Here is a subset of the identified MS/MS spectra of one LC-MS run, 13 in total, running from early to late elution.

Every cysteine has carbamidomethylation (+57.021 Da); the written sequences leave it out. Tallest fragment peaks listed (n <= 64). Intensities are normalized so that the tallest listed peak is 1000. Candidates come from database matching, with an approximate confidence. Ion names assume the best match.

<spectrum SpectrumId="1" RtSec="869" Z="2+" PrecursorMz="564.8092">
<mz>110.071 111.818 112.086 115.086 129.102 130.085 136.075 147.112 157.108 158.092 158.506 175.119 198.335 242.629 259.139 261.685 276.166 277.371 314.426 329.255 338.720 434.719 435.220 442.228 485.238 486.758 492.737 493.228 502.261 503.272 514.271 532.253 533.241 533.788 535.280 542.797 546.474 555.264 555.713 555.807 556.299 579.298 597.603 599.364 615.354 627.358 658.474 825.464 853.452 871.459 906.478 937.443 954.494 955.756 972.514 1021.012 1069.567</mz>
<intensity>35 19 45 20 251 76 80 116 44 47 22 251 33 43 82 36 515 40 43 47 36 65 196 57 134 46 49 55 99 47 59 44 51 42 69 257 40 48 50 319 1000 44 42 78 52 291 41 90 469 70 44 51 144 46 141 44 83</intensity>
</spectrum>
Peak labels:
mz,ion
175.119,y1 +R
276.166,y2 +T
502.261,y4 +PE
871.459,y7 +QQI
972.514,y8 +T
486.758,y8++
514.271,b4
627.358,b5 +I
853.452,b7 +PE
954.494,b8 +T
157.108,y1-H2O
158.092,y1-NH3
259.139,y2-NH3
485.238,y4-NH3
242.629,y4-H2O++
599.364,a5
555.807,p-H2O++
556.299,p-NH3++
112.086,imm R-NH3
Interpretation: RTQQIPETR (99%)
Theoretical neutral mass: 1127.6047 Da
Observed mass: 1127.604 Da

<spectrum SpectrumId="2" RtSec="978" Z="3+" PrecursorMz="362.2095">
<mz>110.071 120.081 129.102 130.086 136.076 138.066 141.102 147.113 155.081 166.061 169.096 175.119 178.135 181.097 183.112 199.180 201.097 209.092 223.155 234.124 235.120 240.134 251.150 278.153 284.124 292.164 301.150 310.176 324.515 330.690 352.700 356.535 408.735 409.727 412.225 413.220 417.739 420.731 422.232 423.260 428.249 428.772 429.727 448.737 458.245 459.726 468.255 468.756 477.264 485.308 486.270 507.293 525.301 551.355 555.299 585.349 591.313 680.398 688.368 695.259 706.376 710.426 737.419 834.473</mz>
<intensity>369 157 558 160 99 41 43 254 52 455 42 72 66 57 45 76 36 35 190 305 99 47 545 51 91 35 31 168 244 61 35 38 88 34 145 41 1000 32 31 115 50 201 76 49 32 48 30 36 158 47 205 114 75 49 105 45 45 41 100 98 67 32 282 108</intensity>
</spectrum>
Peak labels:
mz,ion
147.113,y1 +K
310.176,y2 +Y
423.260,y3 +L
551.355,y4 +K
680.398,y5 +E
737.419,y6 +G
834.473,y7 +P
417.739,y7++
486.270,y8++ +H
324.515,y8+++
251.150,b2 +IH
129.102,y1-H2O
130.086,y1-NH3
292.164,y2-H2O
408.735,y7-H2O++
477.264,y8-H2O++
223.155,a2
356.535,p-NH3+++
155.081,internal PG
235.120,internal HP
284.124,internal PGE
428.249,internal GEKL
525.301,internal PGEKL
688.368,internal PGEKLY
110.071,imm H
136.076,imm Y
Interpretation: IHPGEKLYK (99%)
Theoretical neutral mass: 1083.6077 Da
Observed mass: 1083.607 Da

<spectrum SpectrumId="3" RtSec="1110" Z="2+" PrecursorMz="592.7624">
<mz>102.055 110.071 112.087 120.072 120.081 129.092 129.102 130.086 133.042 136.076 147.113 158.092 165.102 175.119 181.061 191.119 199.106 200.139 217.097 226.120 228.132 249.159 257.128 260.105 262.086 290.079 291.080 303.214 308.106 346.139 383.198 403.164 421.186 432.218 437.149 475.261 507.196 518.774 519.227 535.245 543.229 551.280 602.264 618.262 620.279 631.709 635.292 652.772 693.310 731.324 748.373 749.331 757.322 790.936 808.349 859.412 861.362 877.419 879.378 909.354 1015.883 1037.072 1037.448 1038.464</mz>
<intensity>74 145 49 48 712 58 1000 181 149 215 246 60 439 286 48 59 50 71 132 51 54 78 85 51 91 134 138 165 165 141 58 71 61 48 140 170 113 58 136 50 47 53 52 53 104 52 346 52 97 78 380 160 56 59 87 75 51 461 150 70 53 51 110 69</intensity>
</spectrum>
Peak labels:
mz,ion
147.113,y1 +K
303.214,y2 +R
475.261,y4 +GD
635.292,y5 +C
748.373,y6 +L
877.419,y7 +E
1037.448,y8 +C
519.227,y8++
308.106,b2 +FC
437.149,b3 +E
129.102,y1-H2O
130.086,y1-NH3
618.262,y5-NH3
859.412,y7-H2O
403.164,internal CEL
102.055,imm E
112.087,imm R-NH3
120.081,imm F
133.042,imm C(cam)
Interpretation: FCELCGDRK (99%)
Theoretical neutral mass: 1183.5114 Da
Observed mass: 1183.510 Da

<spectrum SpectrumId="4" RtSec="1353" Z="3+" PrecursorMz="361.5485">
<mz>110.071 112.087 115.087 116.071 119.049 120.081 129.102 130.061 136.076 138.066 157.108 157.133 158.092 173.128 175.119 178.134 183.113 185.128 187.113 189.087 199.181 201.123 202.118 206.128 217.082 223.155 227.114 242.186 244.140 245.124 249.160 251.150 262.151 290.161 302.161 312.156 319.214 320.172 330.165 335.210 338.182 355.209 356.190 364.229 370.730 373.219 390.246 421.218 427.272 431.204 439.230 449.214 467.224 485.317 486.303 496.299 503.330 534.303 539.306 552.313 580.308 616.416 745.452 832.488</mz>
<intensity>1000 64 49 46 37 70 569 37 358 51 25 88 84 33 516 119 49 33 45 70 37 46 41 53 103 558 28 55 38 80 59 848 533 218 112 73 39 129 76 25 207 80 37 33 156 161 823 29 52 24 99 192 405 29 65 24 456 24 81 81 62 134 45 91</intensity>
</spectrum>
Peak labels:
mz,ion
175.119,y1 +R
262.151,y2 +S
390.246,y3 +K
503.330,y4 +L
616.416,y5 +L
745.452,y6 +E
832.488,y7 +S
251.150,b2 +HL
338.182,b3 +S
467.224,b4 +E
580.308,b5 +L
157.108,y1-H2O
158.092,y1-NH3
244.140,y2-H2O
245.124,y2-NH3
373.219,y3-NH3
187.113,y3-NH3++
485.317,y4-H2O
486.303,y4-NH3
364.229,y6-H2O++
320.172,b3-H2O
449.214,b4-H2O
223.155,a2
439.230,a4
552.313,a5
173.128,internal LS-CO
183.113,internal LS-H2O
189.087,internal SE-CO
201.123,internal LS
217.082,internal SE
242.186,internal LK
312.156,internal LSE-H2O
330.165,internal LSE
110.071,imm H
112.087,imm R-NH3
Interpretation: HLSELLKSR (99%)
Theoretical neutral mass: 1081.6244 Da
Observed mass: 1081.624 Da

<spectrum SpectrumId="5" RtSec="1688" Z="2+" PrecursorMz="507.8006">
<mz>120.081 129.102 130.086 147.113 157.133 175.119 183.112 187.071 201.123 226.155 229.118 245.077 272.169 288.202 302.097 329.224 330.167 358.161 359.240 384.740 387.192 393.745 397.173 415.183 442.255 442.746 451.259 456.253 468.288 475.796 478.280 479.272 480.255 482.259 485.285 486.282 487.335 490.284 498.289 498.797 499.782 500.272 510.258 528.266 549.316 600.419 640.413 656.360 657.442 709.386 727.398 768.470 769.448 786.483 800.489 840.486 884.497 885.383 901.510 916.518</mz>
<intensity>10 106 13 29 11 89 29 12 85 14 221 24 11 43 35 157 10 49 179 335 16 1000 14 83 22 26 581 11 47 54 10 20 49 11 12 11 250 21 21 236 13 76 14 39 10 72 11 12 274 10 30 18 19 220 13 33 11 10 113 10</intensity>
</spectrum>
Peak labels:
mz,ion
175.119,y1 +R
288.202,y2 +L
359.240,y3 +A
487.335,y4 +K
600.419,y5 +L
657.442,y6 +G
329.224,y6++
786.483,y7 +E
393.745,y7++
901.510,y8 +D
451.259,y8++
229.118,b2 +LD
358.161,b3 +E
415.183,b4 +G
528.266,b5 +L
656.360,b6 +K
727.398,b7 +A
840.486,b8 +L
640.413,y6-NH3
768.470,y7-H2O
384.740,y7-H2O++
442.255,y8-H2O++
442.746,y8-NH3++
397.173,b4-H2O
510.258,b5-H2O
709.386,b7-H2O
201.123,a2
330.167,a3
500.272,a5
498.797,p-H2O++
187.071,internal EG
245.077,internal DE
302.097,internal DEG
Interpretation: LDEGLKALR (99%)
Theoretical neutral mass: 1013.5869 Da
Observed mass: 1013.587 Da

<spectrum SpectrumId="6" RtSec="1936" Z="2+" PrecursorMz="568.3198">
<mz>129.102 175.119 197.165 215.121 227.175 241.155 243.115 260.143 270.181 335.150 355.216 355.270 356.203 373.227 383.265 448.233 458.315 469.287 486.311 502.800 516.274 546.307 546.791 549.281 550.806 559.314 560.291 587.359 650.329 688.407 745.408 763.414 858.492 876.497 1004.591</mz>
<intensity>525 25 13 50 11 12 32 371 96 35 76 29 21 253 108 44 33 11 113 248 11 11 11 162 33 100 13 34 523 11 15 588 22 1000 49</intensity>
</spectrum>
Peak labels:
mz,ion
175.119,y1 +R
335.150,y2 +C
448.233,y3 +I
549.281,y4 +T
650.329,y5 +T
763.414,y6 +L
876.497,y7 +L
1004.591,y8 +K
502.800,y8++
260.143,b2 +MK
373.227,b3 +L
486.311,b4 +L
587.359,b5 +T
688.407,b6 +T
745.408,y6-H2O
858.492,y7-H2O
243.115,b2-NH3
355.216,b3-H2O
356.203,b3-NH3
469.287,b4-NH3
458.315,a4
559.314,p-H2O++
227.175,internal LL
355.270,internal KLL
Interpretation: MKLLTTICR (99%)
Theoretical neutral mass: 1134.6253 Da
Observed mass: 1134.625 Da

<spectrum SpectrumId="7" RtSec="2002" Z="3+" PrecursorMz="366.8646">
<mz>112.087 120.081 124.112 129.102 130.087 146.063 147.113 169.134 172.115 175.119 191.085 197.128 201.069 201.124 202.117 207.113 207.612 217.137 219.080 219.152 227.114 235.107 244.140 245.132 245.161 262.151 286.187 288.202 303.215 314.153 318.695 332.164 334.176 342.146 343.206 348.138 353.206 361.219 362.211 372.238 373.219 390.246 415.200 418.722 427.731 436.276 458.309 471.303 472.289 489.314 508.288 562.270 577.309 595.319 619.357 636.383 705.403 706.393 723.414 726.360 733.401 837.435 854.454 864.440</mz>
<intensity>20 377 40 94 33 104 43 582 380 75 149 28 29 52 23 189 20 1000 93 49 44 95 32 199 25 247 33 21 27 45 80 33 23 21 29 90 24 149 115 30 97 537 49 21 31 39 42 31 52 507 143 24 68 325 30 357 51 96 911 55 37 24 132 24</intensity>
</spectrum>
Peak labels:
mz,ion
147.113,y1 +K
303.215,y2 +R
390.246,y3 +S
489.314,y4 +V
245.161,y4++
636.383,y5 +F
318.695,y5++
723.414,y6 +S
362.211,y6++
854.454,y7 +M
427.731,y7++
245.132,b2 +ML
129.102,y1-H2O
130.087,y1-NH3
286.187,y2-NH3
372.238,y3-H2O
373.219,y3-NH3
471.303,y4-H2O
472.289,y4-NH3
619.357,y5-NH3
705.403,y6-H2O
706.393,y6-NH3
353.206,y6-H2O++
837.435,y7-NH3
418.722,y7-H2O++
217.137,a2
191.085,internal MS-CO
201.069,internal MS-H2O
207.113,internal SF-CO
219.080,internal MS
235.107,internal SF
244.140,internal SR
314.153,internal LMS-H2O
332.164,internal LMS
334.176,internal SFV
343.206,internal VSR
112.087,imm R-NH3
120.081,imm F
Interpretation: MLMSFVSRK (99%)
Theoretical neutral mass: 1097.5726 Da
Observed mass: 1097.572 Da

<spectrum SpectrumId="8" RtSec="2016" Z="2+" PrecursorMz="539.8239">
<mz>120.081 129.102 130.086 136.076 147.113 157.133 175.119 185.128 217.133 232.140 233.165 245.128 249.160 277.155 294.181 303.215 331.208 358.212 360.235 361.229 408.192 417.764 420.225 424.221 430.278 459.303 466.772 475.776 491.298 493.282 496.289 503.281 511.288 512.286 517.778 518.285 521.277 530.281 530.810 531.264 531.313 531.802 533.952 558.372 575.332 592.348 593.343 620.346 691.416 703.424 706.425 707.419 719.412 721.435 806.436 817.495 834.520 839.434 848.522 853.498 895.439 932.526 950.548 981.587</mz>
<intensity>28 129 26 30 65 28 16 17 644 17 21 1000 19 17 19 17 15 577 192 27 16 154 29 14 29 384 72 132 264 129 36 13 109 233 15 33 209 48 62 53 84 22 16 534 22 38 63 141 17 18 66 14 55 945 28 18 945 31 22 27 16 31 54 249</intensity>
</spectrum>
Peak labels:
mz,ion
147.113,y1 +K
303.215,y2 +R
360.235,y3 +G
459.303,y4 +V
558.372,y5 +V
721.435,y6 +Y
834.520,y7 +L
417.764,y7++
981.587,y8 +F
491.298,y8++
245.128,b2 +PF
358.212,b3 +L
521.277,b4 +Y
620.346,b5 +V
719.412,b6 +V
466.772,b8++ +GR
129.102,y1-H2O
130.086,y1-NH3
817.495,y7-NH3
217.133,a2
493.282,a4
592.348,a5
691.416,a6
531.313,p-NH3++
249.160,internal LY-CO
277.155,internal LY
424.221,internal FLY
120.081,imm F
136.076,imm Y
Interpretation: PFLYVVGRK (99%)
Theoretical neutral mass: 1077.6335 Da
Observed mass: 1077.633 Da

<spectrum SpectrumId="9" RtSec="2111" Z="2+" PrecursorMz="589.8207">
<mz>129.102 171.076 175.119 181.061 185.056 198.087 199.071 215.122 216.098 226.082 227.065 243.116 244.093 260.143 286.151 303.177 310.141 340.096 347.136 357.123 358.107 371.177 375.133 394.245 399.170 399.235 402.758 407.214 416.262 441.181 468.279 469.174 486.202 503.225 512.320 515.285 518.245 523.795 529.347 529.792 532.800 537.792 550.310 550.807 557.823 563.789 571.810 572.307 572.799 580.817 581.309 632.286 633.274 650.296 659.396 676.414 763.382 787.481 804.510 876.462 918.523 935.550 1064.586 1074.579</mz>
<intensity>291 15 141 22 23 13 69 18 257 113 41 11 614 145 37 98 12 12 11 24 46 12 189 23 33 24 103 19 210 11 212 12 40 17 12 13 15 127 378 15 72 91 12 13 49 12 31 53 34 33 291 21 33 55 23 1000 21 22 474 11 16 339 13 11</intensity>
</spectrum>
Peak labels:
mz,ion
175.119,y1 +R
303.177,y2 +Q
416.262,y3 +L
529.347,y4 +L
676.414,y5 +F
804.510,y6 +K
402.758,y6++
935.550,y7 +M
468.279,y7++
1064.586,y8 +E
532.800,y8++
244.093,b2 +NE
375.133,b3 +M
503.225,b4 +K
650.296,b5 +F
763.382,b6 +L
876.462,b7 +L
286.151,y2-NH3
399.235,y3-NH3
512.320,y4-NH3
787.481,y6-NH3
394.245,y6-NH3++
918.523,y7-NH3
523.795,y8-H2O++
226.082,b2-H2O
227.065,b2-NH3
357.123,b3-H2O
358.107,b3-NH3
486.202,b4-NH3
632.286,b5-H2O
633.274,b5-NH3
216.098,a2
347.136,a3
580.817,p-H2O++
581.309,p-NH3++
260.143,internal MK
407.214,internal MKF
Interpretation: NEMKFLLQR (99%)
Theoretical neutral mass: 1177.6278 Da
Observed mass: 1177.627 Da

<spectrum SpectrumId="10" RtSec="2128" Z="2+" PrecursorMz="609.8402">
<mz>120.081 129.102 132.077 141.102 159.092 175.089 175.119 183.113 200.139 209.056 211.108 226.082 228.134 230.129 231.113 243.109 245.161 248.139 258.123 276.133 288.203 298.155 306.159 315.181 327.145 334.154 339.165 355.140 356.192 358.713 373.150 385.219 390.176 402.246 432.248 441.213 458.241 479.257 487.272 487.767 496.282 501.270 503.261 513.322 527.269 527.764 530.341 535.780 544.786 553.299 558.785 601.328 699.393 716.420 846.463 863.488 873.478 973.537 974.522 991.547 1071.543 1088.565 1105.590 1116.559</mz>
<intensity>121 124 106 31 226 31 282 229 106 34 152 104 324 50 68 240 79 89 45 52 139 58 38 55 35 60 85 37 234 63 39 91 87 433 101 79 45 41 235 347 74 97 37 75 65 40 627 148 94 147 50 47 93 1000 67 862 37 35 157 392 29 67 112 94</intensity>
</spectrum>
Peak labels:
mz,ion
175.119,y1 +R
288.203,y2 +L
402.246,y3 +N
530.341,y4 +K
716.420,y5 +W
358.713,y5++
863.488,y6 +F
432.248,y6++
991.547,y7 +Q
496.282,y7++
1105.590,y8 +N
553.299,y8++
228.134,b2 +LN
356.192,b3 +Q
503.261,b4 +F
385.219,y3-NH3
699.393,y5-NH3
846.463,y6-NH3
974.522,y7-NH3
487.767,y7-NH3++
1088.565,y8-NH3
544.786,y8-NH3++
211.108,b2-NH3
339.165,b3-NH3
200.139,a2
601.328,p-NH3++
243.109,internal NQ
248.139,internal QF-CO
276.133,internal QF
306.159,internal FW-CO
315.181,internal WK
334.154,internal FW
390.176,internal NQF
120.081,imm F
159.092,imm W
Interpretation: LNQFWKNLR (99%)
Theoretical neutral mass: 1217.6669 Da
Observed mass: 1217.666 Da

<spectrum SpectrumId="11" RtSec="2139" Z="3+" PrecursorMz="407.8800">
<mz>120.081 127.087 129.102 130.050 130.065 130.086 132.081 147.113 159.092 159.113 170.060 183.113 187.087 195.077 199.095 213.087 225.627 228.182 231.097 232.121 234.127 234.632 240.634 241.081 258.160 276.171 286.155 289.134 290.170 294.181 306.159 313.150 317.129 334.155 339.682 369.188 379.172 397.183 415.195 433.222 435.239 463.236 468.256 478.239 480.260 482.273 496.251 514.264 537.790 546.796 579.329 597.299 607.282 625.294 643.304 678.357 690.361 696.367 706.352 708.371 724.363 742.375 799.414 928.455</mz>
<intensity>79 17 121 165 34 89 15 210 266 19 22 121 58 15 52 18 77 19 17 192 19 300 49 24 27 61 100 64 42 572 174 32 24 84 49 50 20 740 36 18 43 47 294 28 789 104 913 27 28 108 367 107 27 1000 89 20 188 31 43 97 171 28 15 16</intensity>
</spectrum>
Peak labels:
mz,ion
147.113,y1 +K
294.181,y2 +F
480.260,y3 +W
240.634,y3++
579.329,y4 +V
290.170,y4++
708.371,y5 +E
482.273,y7++ +RV
546.796,y8++ +E
415.195,b3 +EER
514.264,b4 +V
643.304,b5 +E
742.375,b6 +V
928.455,b7 +W
129.102,y1-H2O
130.086,y1-NH3
276.171,y2-H2O
463.236,y3-NH3
232.121,y3-NH3++
690.361,y5-H2O
537.790,y8-H2O++
241.081,b2-H2O
397.183,b3-H2O
199.095,b3-H2O++
496.251,b4-H2O
625.294,b5-H2O
313.150,b5-H2O++
724.363,b6-H2O
231.097,a2
258.160,internal VW-CO
286.155,internal VW
306.159,internal WF-CO
334.155,internal WF
433.222,internal VWF
120.081,imm F
159.092,imm W
Interpretation: EERVEVWFK (99%)
Theoretical neutral mass: 1220.6190 Da
Observed mass: 1220.618 Da

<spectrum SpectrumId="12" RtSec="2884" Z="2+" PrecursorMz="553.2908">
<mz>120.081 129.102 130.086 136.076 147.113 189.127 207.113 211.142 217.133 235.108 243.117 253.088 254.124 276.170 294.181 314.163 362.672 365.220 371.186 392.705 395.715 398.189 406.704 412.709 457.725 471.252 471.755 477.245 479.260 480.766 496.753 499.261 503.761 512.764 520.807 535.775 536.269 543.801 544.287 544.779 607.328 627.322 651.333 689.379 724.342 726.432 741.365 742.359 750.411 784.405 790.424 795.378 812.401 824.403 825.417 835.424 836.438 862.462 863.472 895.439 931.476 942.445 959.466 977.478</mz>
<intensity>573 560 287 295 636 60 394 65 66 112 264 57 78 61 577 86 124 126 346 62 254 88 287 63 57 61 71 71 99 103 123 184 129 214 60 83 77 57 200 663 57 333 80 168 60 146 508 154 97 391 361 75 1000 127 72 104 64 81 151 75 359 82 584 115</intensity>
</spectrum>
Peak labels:
mz,ion
147.113,y1 +K
294.181,y2 +F
365.220,y3 +A
479.260,y4 +N
607.328,y5 +Q
835.424,y7 +EV
499.261,b4
627.322,b5 +Q
314.163,b5++
741.365,b6 +N
371.186,b6++
812.401,b7 +A
406.704,b7++
959.466,b8 +F
129.102,y1-H2O
130.086,y1-NH3
276.170,y2-H2O
254.124,b2-NH3
724.342,b6-NH3
362.672,b6-NH3++
795.378,b7-NH3
398.189,b7-NH3++
942.445,b8-NH3
784.405,a7
931.476,a8
544.287,p-H2O++
544.779,p-NH3++
120.081,imm F
Interpretation: NREVQNAFK (99%)
Theoretical neutral mass: 1104.5676 Da
Observed mass: 1104.567 Da

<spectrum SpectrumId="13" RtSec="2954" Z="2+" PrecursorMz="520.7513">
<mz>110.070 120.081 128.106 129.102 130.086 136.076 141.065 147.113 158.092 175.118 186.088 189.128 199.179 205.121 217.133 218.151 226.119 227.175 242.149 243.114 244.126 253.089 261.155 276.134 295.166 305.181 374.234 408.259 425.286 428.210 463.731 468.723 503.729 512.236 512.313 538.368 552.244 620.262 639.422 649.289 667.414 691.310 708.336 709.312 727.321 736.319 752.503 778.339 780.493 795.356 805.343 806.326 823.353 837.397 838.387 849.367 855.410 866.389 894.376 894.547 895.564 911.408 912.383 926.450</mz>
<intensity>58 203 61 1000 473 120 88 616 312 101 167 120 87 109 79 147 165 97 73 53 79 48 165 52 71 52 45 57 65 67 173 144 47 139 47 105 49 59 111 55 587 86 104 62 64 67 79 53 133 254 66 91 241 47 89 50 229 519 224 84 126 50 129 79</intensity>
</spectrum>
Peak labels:
mz,ion
147.113,y1 +K
218.151,y2 +A
305.181,y3 +S
552.244,y5 +CS
708.336,y6 +R
855.410,y7 +F
428.210,y7++
926.450,y8 +A
463.731,y8++
186.088,b2 +NA
649.289,b5 +FRC
736.319,b6 +S
823.353,b7 +S
894.376,b8 +A
129.102,y1-H2O
130.086,y1-NH3
691.310,y6-NH3
837.397,y7-H2O
838.387,y7-NH3
805.343,b7-H2O
806.326,b7-NH3
158.092,a2
795.356,a7
866.389,a8
512.236,p-NH3++
120.081,imm F
Interpretation: NAFRCSSAK (99%)
Theoretical neutral mass: 1039.4869 Da
Observed mass: 1039.488 Da

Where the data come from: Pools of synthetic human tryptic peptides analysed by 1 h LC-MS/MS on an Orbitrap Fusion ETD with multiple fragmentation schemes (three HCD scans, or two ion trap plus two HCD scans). Fragmented using HCD. The peptides are synthetic standards.